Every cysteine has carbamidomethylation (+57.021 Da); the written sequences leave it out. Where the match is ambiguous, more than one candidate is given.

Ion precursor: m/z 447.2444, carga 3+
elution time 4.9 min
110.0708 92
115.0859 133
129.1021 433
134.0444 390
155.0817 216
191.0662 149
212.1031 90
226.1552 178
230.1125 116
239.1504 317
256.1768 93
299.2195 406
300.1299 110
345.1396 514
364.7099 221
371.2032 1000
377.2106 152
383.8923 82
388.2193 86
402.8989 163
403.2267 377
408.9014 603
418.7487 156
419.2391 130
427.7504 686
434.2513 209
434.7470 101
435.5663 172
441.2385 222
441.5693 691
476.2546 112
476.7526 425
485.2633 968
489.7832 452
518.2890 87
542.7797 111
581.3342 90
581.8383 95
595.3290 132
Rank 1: VRDSRRPKPGGD, 99%
Mods: none
Calculated monoisotopic mass: 1338.7116 Da
Intensity explained: 60%
Bonds covered: 6 of 11
Protein match: Phospholipase D (11435279, Q2HUA3)
Peak assignments:
134.0444: y(1)
155.0817: PG internal
191.0662: y(2)
212.1031: PGG internal
226.1552: PK internal
239.1504: b(2)-NH3
256.1768: b(2)
345.1396: y(4)
371.2032: b(3)
377.2106: b(6)-NH3++
434.2513: b(7)++
441.2385: precursor-H2O+++
441.5693: precursor-NH3+++
476.2546: y(9)-H2O++
476.7526: y(9)-NH3++
485.2633: y(9)++
489.7832: b(8)-NH3++
542.7797: y(10)++
595.3290: b(11)-NH3++

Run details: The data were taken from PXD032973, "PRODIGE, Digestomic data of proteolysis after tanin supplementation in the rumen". The analysed material came from Medicago x varia. Prep note: protease digestion skipped.